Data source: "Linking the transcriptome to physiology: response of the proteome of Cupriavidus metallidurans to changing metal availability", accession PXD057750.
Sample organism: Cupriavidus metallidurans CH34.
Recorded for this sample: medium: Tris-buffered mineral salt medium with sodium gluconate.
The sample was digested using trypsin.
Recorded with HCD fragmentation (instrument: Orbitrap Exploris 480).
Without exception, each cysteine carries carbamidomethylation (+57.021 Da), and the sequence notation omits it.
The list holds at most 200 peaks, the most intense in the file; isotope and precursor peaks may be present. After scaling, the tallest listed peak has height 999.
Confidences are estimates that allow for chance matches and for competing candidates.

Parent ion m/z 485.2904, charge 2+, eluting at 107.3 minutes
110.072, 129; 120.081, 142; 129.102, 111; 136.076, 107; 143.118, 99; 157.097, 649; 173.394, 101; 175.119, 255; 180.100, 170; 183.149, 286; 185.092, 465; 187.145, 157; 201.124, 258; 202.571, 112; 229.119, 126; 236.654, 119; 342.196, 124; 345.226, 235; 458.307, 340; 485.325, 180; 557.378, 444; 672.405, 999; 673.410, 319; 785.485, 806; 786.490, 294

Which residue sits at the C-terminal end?
R, arginine.

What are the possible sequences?
SPLDVILGR, secure

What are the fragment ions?
175.119: y1
345.226: y3
458.307: y4
557.378: y5
672.405: y6
785.485: y7
185.092: b2
157.097: a2
201.124: LD-CO internal
229.119: LD internal
673.410: y6 M+1
786.490: y7 M+1